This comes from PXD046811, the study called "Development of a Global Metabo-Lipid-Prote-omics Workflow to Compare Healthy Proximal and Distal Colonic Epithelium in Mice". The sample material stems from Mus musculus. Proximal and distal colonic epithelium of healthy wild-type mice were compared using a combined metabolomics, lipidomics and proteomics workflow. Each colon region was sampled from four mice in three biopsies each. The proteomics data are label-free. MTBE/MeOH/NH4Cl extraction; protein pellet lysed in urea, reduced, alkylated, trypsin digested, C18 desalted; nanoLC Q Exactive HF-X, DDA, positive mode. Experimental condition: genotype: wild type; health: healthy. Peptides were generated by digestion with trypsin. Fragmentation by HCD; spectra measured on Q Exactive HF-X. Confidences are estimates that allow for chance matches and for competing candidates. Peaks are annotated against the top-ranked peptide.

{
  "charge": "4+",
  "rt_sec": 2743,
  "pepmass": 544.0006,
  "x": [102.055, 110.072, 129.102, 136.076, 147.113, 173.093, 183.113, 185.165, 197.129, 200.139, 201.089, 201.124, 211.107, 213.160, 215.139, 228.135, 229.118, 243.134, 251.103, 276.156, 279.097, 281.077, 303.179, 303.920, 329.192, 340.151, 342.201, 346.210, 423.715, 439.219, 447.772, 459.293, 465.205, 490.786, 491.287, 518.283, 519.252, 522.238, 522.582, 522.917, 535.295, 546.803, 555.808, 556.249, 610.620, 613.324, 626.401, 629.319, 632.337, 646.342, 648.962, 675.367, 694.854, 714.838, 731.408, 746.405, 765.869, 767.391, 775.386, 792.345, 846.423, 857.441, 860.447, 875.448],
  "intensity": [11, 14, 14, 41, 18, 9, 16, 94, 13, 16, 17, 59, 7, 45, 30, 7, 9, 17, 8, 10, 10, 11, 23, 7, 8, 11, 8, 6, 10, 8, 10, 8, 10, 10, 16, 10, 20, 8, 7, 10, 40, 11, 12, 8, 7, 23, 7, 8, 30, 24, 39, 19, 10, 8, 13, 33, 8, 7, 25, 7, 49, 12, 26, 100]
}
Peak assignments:
* 102.055 = immonium E
* 110.072 = immonium H
* 136.076 = immonium Y
* 201.124 = a2
* 211.107 = b2-H2O
* 229.118 = b2
* 465.205 = y8^2
* 522.582 = y13^3
* 522.917 = y13^3 M+1
* 610.620 = y15^3
* 648.962 = y16^3
* 714.838 = y12^2
* 792.345 = y7
Peptide candidates:
#1 DLDYTHLEEKHNEESASR | 90%
Elemental formula: C90H137N27O36 | Error: +0.6 ppm | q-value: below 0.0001 | Protein: Early endosome antigen 1 (Eea1, Q8BL66) | Protein positions: 315-332 | Organism: Mus musculus
Likely co-fragmented peptide: VIEASEIQAK (2+, m/z 544.30): y1 147.113, b2 213.160, b3 342.201, y3 346.210, y4 459.293, y6 675.367, y7 746.405, y8 875.448